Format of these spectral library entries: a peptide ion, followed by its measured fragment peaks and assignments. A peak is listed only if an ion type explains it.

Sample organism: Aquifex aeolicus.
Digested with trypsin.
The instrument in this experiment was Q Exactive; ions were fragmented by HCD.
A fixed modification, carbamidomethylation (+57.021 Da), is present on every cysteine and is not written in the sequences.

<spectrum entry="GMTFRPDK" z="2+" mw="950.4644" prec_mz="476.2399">
<mz>161.075 189.069 272.107 290.116 331.685 359.193 373.203 382.208 447.731 467.236 515.295 593.290 662.358 745.394 763.411 805.370</mz>
<I>37 23 6 8 8 12 5 16 7 9 8 5 32 6 100 8</I>
<ion>"a2" "b2" "b3-H2O" "b3" "y5^2" "y3" "y6-H2O^2" "y6^2" "y7^2" "parent-H2O^2" "y4" "b5" "y5" "y6-H2O" "y6" "b7"</ion>
</spectrum>
Certainty: almost certain

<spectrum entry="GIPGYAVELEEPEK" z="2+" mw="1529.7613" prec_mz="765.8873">
<mz>155.081 171.112 215.139 227.102 243.133 300.156 318.145 373.209 389.181 460.255 484.243 488.249 502.250 617.292 631.291 680.834 744.378 873.418 972.488 1043.535 1206.584 1263.610 1360.671</mz>
<I>35 15 12 10 7 5 40 40 39 16 10 12 12 9 19 100 17 44 52 46 24 39 26</I>
<ion>"int PG" "b2" "int EL-CO" "int EP" "int EL" "int AVE" "int PGY" "y3" "int PGYA" "a5" "y4-H2O" "b5" "y4" "int PGYAVE" "y5" "y12^2" "y6" "y7" "y8" "y9" "y10" "y11" "y12"</ion>
</spectrum>
Certainty: almost certain